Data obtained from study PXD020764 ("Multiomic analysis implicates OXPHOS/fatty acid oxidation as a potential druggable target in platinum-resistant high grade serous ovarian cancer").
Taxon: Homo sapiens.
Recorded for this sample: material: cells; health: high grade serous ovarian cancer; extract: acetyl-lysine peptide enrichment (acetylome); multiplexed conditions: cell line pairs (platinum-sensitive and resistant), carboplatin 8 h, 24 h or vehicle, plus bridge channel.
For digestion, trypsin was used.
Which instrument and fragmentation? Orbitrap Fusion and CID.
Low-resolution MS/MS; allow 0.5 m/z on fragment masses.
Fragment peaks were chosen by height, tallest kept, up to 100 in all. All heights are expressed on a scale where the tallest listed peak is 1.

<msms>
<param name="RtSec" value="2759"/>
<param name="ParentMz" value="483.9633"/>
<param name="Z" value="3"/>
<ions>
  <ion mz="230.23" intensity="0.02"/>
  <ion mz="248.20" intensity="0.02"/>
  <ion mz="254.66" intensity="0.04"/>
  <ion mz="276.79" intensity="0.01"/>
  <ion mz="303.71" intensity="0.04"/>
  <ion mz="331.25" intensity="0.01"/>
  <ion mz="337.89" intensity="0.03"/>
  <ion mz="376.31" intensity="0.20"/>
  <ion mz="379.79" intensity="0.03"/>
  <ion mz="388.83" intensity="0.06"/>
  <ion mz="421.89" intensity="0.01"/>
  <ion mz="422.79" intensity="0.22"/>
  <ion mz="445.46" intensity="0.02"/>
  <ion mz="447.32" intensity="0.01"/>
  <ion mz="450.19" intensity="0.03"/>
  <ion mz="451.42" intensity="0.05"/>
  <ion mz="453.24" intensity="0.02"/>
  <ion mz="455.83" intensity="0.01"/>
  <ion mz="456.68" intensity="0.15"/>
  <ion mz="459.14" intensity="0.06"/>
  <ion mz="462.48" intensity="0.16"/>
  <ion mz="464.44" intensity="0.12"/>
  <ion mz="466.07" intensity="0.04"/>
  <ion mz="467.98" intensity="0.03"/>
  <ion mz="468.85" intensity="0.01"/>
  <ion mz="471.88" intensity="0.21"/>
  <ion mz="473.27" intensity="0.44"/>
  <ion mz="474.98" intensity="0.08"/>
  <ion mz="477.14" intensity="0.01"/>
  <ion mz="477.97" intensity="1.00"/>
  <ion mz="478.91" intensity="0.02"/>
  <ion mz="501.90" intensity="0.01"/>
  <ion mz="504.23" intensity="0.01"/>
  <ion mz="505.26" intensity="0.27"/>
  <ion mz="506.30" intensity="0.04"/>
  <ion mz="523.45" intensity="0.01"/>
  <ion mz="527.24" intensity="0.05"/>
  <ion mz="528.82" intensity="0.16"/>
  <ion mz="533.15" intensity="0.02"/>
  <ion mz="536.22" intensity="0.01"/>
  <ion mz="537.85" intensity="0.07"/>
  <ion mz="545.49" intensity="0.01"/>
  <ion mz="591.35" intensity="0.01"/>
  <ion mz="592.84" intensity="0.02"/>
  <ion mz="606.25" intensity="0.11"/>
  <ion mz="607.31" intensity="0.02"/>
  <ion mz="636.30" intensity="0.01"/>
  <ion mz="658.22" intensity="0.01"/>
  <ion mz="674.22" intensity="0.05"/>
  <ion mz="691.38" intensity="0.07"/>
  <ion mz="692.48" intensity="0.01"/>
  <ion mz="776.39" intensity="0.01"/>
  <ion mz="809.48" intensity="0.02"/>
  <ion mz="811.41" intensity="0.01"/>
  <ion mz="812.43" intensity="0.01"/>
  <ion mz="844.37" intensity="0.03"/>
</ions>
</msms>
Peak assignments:
mz,ion
477.97,precursor-H2O+++
473.27,b6++
505.26,y2
422.79,b5++
376.31,y1
528.82,b7-H2O++
462.48,y5++
464.44,b6-H2O++
606.25,y3
537.85,b7++
388.83,y4++
674.22,b4
527.24,b3
303.71,y3++
506.30,y2 M+1
844.37,b5
337.89,b4++
607.31,y3 M+1
453.24,y5-H2O++
Candidate peptides:
1) [+229.1629]-LIAM[+15.9949]K[+42.0106]TEK[+229.1629] (0.99)
PTMs: a TMT 6/10/11-plex tag on the N-terminus, oxidation on M4, acetylation on K5 and a TMT 6/10/11-plex tag on K8
Molecular formula: C59[13C]8H118N12[15N]2O18S
Calculated mass: 1448.8678 Da
Intensity explained: 73%
Cleavages seen: 5 of 7
Protein match: Nuclear receptor coactivator 2 (NCOA2, Q15596)
Residues: 781-788
Species: Homo sapiens
Stretches of unproven order: L1-A3